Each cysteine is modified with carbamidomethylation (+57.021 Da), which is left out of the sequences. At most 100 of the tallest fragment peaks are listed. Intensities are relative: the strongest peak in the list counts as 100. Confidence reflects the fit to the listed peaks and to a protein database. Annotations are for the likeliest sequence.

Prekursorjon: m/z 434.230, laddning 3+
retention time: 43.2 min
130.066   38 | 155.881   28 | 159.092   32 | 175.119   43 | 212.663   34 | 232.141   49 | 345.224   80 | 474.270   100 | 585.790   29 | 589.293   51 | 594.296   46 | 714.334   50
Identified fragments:
175.119  y1+ +R
232.141  y2+ +G
345.224  y3+ +I
474.270  y4+ +E
589.293  y5+ +D
594.296  y9++
585.790  y9-NH3++
159.092  immonium W
Likeliest peptide: IQRQWDEIGR (99%)
Theoretical neutral mass: 1299.6684 Da
Explained intensity: 74%
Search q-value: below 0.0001
Order taken from the database: Q2-W5

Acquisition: The material is from Microbacterium sp. Cleavage enzyme: trypsin. Instrument for these spectra: Q Exactive HF.